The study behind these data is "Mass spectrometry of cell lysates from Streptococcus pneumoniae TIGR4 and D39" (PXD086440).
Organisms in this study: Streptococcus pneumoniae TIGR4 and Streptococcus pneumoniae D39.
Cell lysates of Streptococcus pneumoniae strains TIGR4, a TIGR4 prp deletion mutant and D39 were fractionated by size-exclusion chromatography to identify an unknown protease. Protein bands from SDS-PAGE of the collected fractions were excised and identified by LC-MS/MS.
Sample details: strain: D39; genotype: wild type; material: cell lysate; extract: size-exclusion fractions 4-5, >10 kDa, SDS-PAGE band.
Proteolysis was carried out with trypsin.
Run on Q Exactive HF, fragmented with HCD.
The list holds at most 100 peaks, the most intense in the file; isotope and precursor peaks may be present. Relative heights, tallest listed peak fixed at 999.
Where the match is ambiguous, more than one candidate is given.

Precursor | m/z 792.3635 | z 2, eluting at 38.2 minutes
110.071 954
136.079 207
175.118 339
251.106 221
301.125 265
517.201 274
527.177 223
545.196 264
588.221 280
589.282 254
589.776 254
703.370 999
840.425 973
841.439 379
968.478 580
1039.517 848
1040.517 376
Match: EDYHAQHGLTQER (probable)
Modified residues: none; Chemical formula: C66H98N22O24; Precursor mass error: +0.0 ppm; Bonds covered: 5 of 12; Protein: Aspartate carbamoyltransferase catalytic subunit (pyrB, Q04K46); Residues: 236-248; Measured neutral mass: 1582.712 Da; Residues the ladder does not order: E1-H4, G8-E12
Fragment matches: imm H at 110.071; y1 at 175.118; int YH at 301.125; a4 at 517.201; b4-18 at 527.177; b4 at 545.196; y6 at 703.370; y7 at 840.425; y8 at 968.478; y9 at 1039.517; y9 isotope at 1040.517